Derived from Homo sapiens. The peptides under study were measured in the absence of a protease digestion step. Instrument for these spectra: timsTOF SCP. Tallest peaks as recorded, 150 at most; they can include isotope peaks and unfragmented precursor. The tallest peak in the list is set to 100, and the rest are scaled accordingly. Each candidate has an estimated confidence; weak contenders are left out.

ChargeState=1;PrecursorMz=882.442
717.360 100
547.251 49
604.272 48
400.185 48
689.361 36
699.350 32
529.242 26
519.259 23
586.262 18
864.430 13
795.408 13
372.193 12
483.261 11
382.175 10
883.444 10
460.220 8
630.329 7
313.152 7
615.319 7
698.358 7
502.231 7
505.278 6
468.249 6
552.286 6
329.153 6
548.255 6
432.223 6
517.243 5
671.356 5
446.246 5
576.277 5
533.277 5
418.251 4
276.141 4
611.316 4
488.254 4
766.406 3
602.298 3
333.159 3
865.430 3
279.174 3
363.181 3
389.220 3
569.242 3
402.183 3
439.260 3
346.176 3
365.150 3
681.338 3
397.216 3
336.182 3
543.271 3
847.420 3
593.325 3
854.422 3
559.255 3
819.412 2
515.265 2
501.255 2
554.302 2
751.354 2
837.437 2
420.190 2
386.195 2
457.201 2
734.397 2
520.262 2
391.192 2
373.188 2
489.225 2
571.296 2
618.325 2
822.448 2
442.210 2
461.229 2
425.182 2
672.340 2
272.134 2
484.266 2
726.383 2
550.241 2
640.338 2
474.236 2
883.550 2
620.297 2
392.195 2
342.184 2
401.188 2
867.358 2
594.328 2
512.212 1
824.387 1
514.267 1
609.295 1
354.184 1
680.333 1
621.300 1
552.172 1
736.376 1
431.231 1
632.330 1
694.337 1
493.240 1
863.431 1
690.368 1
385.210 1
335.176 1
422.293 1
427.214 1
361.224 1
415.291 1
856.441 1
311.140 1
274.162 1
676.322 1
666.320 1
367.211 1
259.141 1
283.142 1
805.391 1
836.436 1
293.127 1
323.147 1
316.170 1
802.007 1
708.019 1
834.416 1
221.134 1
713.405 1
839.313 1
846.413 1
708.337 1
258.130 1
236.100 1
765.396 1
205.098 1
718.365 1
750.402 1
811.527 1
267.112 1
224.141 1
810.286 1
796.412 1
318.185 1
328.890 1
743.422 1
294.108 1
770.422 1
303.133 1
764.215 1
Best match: SPSGAFGLF
Confidence in the match: 99%
Theoretical neutral mass: 881.4283 Da | Explained intensity: 70% | From protein: AP-3 complex subunit beta-1 (AP3B1, O00203) | Taxon: Homo sapiens | Measured neutral mass: 881.435 Da
Matched peaks:
205.10 int. FG
272.13 b3
276.14 int. GAF
279.17 y2
311.14 b4-H2O
313.15 int. PSGA
318.19 y3-H2O
329.15 b4
333.16 int. GAFG
336.18 y3
372.19 a5
382.18 b5-H2O
389.22 int. AFGL
400.19 b5
401.19 b5 M+1
460.22 int. PSGAF
461.23 int. PSGAF M+1
483.26 y4
484.27 y4 M+1
517.24 int. PSGAFG
519.26 a6
520.26 a6 M+1
529.24 b6-H2O
547.25 b6
548.26 b6 M+1
554.30 y5
576.28 a7
586.26 b7-H2O
604.27 b7
611.32 y6
680.33 y7-H2O
689.36 a8
690.37 a8 M+1
698.36 y7
699.35 b8-H2O
717.36 b8
718.37 b8 M+1
795.41 y8
796.41 y8 M+1
864.43 p-H2O
865.43 p-H2O M+1